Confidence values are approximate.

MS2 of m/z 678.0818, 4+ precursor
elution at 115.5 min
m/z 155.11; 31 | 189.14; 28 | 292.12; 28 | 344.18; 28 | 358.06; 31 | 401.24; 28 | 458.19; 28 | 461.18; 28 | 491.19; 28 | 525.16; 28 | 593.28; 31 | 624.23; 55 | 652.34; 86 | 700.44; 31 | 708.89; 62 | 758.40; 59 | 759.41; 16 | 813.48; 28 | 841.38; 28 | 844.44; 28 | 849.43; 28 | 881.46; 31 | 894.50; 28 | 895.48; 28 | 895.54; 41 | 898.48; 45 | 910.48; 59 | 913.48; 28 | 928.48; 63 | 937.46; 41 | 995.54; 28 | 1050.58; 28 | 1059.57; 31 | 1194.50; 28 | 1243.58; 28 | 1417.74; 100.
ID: VMDYDVIGADDVIGETTIDLENRR
Match confidence: 60%
Close rivals: n/a
Measured neutral mass: 2708.298 Da
Fragment matches:
m/z 155.11; 31 [unassigned] | 189.14; 28 [unassigned] | 292.12; 28 [unassigned] | 344.18; 28 [unassigned] | 358.06; 31 [unassigned] | 401.24; 28 [unassigned] | 458.19; 28 [unassigned] | 461.18; 28 [unassigned] | 491.19; 28 [b4-H2O] | 525.16; 28 [internal MDYD] | 593.28; 31 [unassigned] | 624.23; 55 [b5] | 652.34; 86 [y11++] | 700.44; 31 [unassigned] | 708.89; 62 [y12++] | 758.40; 59 [y13++] | 759.41; 16 [unassigned] | 813.48; 28 [unassigned] | 841.38; 28 [unassigned] | 844.44; 28 [unassigned] | 849.43; 28 [unassigned] | 881.46; 31 [unassigned] | 894.50; 28 [unassigned] | 895.48; 28 [unassigned] | 895.54; 41 [unassigned] | 898.48; 45 [y7-NH3] | 910.48; 59 [unassigned] | 913.48; 28 [unassigned] | 928.48; 63 [unassigned] | 937.46; 41 [y17++] | 995.54; 28 [unassigned] | 1050.58; 28 [unassigned] | 1059.57; 31 [unassigned] | 1194.50; 28 [b11] | 1243.58; 28 [unassigned] | 1417.74; 100 [unassigned].

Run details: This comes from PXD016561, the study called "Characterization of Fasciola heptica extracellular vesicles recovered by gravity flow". Biological source: Fasciola hepatica. Protein cleavage by trypsin.